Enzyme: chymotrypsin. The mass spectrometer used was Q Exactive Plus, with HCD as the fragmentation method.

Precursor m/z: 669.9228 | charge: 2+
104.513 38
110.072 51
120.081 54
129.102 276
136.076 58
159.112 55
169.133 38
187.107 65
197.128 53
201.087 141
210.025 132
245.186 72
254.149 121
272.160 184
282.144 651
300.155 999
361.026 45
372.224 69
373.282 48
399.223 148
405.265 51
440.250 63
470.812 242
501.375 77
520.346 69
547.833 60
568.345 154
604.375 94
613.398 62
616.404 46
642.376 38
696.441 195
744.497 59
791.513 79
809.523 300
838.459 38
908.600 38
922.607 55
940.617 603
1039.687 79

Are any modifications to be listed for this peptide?
Yes, specifically acetylation on the N-terminus.

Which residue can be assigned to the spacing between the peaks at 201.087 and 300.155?
With a residue mass of 99.068, valine (V) matches the gap of 99.068.

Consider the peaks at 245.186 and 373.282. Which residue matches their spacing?
For a gap of 128.096, the match is lysine (K), with residue mass 128.095.

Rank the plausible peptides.
(ac)-ASVVPVKDKKLL, probability 99%

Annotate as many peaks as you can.
245.186 → y(2)
373.282 → y(3)
501.375 → y(4)
616.404 → y(5)
744.497 → y(6)
940.617 → y(8)
470.812 → y(8)^2+
1039.687 → y(9)
520.346 → y(9)^2+
613.398 → y(11)^2+
201.087 → b(2)
300.155 → b(3)
399.223 → b(4)
838.459 → b(8)
547.833 → b(10)^2+
604.375 → b(11)^2+
922.607 → y(8)-H2O
282.144 → b(3)-H2O
272.160 → a(3)
159.112 → internal SV-CO
169.133 → internal VP-CO
187.107 → internal SV
197.128 → internal VP
372.224 → internal KDK
440.250 → internal PVKD
568.345 → internal PVKDK
696.441 → internal PVKDKK

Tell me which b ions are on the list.
b2, b3, b4, b8, b10 and b11.

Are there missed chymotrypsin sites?
Yes, 1; the enzyme did not cut after L11.